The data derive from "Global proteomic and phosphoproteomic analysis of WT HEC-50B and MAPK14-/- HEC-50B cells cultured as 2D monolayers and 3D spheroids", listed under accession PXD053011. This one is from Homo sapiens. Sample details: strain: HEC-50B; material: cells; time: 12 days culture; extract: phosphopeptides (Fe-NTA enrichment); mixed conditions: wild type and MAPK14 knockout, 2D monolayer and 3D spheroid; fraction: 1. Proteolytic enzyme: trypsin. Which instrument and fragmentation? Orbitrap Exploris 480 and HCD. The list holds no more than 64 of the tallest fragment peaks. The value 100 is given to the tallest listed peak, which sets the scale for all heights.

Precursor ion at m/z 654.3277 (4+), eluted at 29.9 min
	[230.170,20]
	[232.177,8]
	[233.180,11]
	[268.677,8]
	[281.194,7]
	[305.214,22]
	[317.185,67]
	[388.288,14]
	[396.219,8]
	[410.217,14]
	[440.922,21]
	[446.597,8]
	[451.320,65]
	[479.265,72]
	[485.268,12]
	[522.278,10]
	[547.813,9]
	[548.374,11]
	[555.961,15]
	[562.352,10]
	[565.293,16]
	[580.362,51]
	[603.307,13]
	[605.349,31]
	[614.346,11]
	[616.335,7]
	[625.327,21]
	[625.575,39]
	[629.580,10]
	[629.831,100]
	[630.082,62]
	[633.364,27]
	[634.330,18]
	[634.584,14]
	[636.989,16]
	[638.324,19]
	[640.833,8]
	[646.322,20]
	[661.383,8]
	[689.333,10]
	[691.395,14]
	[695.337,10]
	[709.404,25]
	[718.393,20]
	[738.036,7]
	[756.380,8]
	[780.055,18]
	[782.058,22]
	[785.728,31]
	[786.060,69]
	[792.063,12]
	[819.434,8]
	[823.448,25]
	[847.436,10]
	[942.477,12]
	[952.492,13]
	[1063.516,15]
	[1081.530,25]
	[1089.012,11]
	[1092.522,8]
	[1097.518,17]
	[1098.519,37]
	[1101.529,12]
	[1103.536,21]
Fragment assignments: 305.214 (intact tag); 317.185 (b3++); 410.217 (b5++); 451.320 (y1); 562.352 (y2-H2O); 580.362 (y2); 616.335 (b3-NH3); 629.831 (precursor-H3PO4++++); 630.082 (precursor-H3PO4++++ iso1); 633.364 (b3); 691.395 (y3-H2O); 709.404 (y3); 718.393 (b8-H3PO4++); 819.434 (b5); 823.448 (y4); 847.436 (b10-H3PO4++); 942.477 (y11-H3PO4++); 952.492 (y5); 1063.516 (y6-H2O); 1081.530 (y6)
Likeliest peptide: [TMTpro]-RGDGEK[TMTpro]S[Phospho]DEENEEK[TMTpro], confident
Calculated mass: 2613.2741 Da
Cleavages seen: 8 of 13
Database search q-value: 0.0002
Protein match: DNA-directed RNA polymerase III subunit RPC7 (POLR3G, O15318)
Neutral mass: 2613.282 Da
Residues the ladder does not order: R1-D3, G4-E5, K6-D8